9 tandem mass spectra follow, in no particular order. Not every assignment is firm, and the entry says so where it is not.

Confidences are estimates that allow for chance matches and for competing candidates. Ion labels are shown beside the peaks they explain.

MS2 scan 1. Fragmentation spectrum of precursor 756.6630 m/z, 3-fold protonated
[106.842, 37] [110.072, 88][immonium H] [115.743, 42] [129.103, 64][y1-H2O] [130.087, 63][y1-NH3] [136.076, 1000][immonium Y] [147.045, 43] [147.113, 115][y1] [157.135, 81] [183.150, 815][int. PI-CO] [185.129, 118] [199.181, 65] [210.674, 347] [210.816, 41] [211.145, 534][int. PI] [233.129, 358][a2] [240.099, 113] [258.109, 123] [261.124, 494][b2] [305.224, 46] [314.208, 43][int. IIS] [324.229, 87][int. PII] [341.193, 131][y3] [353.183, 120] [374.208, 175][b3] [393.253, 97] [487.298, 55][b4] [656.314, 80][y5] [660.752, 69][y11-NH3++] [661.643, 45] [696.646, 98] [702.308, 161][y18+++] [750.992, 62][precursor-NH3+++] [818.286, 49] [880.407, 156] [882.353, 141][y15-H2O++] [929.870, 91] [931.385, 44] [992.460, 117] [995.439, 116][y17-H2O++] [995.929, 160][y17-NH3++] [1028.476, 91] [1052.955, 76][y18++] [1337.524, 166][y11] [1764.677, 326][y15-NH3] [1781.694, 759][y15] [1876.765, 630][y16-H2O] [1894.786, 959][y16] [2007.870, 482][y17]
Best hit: YPIISIEDGLDENDWEGHK with a calcium ion in place of two protons (+37.947 Da) (unlocalised)
Confidence in the match: 0.40
Neutral mass: 2266.967 Da

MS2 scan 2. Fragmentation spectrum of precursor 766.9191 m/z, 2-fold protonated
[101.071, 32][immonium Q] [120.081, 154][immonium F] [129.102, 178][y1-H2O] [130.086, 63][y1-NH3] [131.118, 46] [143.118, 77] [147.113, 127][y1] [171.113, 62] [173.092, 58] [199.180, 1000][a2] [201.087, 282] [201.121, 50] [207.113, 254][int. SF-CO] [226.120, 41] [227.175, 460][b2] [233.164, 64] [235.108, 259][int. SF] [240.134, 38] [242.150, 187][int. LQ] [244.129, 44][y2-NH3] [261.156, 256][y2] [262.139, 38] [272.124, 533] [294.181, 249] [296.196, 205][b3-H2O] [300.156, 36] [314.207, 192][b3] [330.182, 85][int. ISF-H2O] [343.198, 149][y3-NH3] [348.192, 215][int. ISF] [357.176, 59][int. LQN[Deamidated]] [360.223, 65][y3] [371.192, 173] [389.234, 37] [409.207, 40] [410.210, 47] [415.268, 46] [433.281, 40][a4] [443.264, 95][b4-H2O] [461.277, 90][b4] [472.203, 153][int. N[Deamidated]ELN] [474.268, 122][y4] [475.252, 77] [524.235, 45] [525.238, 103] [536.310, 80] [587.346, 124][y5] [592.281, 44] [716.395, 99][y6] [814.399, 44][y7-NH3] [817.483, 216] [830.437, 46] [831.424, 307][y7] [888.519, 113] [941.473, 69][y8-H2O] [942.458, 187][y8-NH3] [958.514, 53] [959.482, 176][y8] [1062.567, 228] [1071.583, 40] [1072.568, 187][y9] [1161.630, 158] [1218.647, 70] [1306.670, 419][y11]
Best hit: LISFLQN[Deamidated]ELNVNK
Confidence in the match: 0.95
Backbone bonds with an ion: 11 of 12; From protein: Isocitrate dehydrogenase [NADP] (icd, P39126); Taxon: Bacillus subtilis; Neutral mass: 1531.824 Da

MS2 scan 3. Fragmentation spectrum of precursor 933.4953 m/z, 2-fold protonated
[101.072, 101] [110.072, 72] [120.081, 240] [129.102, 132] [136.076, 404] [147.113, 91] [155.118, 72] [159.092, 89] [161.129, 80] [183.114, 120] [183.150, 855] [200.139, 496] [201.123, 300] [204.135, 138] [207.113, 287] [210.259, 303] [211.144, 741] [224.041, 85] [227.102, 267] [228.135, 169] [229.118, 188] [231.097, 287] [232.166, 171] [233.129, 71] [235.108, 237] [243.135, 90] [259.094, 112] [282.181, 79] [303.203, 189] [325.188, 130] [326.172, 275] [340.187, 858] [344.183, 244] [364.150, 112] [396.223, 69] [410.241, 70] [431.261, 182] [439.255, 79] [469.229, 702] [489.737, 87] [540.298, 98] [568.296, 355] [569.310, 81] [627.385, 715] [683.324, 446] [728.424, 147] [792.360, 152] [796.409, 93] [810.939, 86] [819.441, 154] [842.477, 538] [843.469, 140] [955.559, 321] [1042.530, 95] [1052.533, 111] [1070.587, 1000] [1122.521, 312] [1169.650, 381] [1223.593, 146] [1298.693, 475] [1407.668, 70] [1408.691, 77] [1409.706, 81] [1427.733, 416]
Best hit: unidentified
Neutral mass: 1864.976 Da

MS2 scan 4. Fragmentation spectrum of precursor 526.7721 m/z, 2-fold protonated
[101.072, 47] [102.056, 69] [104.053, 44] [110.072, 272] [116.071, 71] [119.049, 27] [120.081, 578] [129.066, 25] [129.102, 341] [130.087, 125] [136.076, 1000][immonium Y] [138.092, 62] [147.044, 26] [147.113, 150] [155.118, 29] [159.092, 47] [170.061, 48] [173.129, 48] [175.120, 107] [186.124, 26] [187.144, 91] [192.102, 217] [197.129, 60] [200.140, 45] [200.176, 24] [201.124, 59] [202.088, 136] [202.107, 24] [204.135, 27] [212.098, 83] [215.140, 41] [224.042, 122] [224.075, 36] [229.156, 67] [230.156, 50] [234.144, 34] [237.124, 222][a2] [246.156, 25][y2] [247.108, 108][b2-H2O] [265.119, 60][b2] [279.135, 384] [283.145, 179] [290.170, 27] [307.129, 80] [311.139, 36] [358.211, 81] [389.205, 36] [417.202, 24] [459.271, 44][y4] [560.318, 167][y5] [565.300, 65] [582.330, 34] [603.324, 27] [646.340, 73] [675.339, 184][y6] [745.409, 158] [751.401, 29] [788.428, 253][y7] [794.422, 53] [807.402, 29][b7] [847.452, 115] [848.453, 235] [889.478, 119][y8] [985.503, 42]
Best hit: YTLDTNVGR[Methyl]
Confidence in the match: 0.50
Neutral mass: 1051.530 Da

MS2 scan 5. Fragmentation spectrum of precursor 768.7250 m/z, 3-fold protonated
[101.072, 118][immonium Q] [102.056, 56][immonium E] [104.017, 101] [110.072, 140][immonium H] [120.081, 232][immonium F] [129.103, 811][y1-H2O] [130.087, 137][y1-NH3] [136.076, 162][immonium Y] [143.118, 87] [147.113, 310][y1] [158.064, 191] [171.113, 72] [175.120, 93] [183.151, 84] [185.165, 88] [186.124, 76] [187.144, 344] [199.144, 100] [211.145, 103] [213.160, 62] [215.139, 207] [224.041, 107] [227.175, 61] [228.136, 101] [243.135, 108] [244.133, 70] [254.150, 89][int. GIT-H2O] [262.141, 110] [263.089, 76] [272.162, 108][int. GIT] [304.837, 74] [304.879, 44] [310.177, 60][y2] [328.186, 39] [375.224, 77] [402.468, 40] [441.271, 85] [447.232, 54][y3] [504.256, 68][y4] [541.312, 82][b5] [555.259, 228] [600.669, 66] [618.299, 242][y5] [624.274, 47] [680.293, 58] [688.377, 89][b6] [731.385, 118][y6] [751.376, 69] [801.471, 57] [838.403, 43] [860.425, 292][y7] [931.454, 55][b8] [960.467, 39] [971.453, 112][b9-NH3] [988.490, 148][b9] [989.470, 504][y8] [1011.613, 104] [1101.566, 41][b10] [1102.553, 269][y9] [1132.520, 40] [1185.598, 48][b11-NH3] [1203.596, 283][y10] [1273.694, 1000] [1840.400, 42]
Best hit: KLNNAFQN[Deamidated]GITLEEINGHYK
Confidence in the match: 0.90
Also possible: KLNNAFQ[Deamidated]NGITLEEINGHYK (confidence 0.05)
Backbone bonds with an ion: 14 of 19; From protein: Uncharacterized protein YqaP (yqaP, P45913); Taxon: Bacillus subtilis; Neutral mass: 2303.153 Da

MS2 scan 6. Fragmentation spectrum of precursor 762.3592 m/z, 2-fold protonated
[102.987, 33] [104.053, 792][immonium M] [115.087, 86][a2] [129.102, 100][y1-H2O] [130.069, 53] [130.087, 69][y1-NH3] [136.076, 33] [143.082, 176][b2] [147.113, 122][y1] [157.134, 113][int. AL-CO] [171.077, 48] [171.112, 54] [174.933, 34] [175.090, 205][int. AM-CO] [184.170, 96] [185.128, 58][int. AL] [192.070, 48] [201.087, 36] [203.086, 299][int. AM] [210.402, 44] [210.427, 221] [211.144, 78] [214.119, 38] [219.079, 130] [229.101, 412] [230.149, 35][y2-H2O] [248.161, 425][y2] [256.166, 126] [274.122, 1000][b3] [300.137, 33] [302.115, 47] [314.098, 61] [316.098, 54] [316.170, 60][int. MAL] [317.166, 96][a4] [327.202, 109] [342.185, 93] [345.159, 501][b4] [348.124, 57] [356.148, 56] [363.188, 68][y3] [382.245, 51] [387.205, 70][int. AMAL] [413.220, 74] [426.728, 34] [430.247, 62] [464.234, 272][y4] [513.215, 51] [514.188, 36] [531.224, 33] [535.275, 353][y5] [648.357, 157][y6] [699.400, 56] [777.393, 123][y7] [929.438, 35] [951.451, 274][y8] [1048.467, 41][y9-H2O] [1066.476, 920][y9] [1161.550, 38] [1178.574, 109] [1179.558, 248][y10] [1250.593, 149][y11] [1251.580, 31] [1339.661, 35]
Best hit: AAMALN[+0.9840]C[+71.0371]EIATDTK
Confidence in the match: 0.90
From protein: Aspartyl/glutamyl-tRNA(Asn/Gln) amidotransferase subunit B (gatB, O30509); Taxon: Bacillus subtilis; Neutral mass: 1522.704 Da

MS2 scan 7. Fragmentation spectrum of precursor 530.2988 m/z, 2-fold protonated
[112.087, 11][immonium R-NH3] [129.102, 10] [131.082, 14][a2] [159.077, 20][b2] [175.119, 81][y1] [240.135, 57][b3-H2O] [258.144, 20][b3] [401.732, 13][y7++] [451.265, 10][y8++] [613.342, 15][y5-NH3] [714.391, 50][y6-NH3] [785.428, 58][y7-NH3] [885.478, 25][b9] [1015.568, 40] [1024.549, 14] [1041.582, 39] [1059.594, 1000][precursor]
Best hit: GTVATGRVE[Methyl]R
Confidence in the match: 0.20
Also possible: GTVATGR[Methyl]VER (confidence 0.15)
Neutral mass: 1058.583 Da

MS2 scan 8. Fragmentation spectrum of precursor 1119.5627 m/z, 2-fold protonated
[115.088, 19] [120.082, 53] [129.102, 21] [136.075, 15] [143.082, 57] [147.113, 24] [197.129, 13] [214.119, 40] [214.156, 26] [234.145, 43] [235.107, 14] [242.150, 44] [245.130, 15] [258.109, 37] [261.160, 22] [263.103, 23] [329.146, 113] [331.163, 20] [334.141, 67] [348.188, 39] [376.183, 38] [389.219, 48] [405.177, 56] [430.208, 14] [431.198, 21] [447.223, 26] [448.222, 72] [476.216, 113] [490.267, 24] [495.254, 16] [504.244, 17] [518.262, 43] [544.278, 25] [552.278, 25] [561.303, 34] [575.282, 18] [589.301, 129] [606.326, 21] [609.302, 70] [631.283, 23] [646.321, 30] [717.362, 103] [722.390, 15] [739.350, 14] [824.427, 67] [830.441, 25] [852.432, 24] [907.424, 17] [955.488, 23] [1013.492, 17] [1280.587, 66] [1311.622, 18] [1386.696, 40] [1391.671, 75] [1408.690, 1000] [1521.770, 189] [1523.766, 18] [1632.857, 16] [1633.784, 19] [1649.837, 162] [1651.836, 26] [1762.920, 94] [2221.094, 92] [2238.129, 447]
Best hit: unidentified
Neutral mass: 2237.111 Da

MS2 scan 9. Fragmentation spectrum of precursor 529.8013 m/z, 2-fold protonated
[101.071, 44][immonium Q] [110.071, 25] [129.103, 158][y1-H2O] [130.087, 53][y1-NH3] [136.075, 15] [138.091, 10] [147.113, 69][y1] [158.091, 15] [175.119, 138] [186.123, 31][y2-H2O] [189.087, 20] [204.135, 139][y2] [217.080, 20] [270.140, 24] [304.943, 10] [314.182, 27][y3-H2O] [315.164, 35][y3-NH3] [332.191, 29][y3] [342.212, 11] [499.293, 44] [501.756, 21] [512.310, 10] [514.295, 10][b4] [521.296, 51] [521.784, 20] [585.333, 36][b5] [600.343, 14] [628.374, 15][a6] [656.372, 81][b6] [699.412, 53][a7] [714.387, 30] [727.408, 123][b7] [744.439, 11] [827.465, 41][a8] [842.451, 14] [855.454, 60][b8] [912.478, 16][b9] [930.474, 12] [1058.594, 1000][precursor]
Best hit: R[Methyl]LTEAAAQGK
Confidence in the match: 0.70
Also possible: RLTE[Methyl]AAAQGK (confidence 0.20)
From protein: Uncharacterized protein YpgR (ypgR, P54169); Taxon: Bacillus subtilis; Neutral mass: 1057.588 Da

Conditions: Sample from Bacillus subtilis subsp. subtilis str. 168. Proteins were proteolysed with trypsin. Note that the instrument was Q Exactive.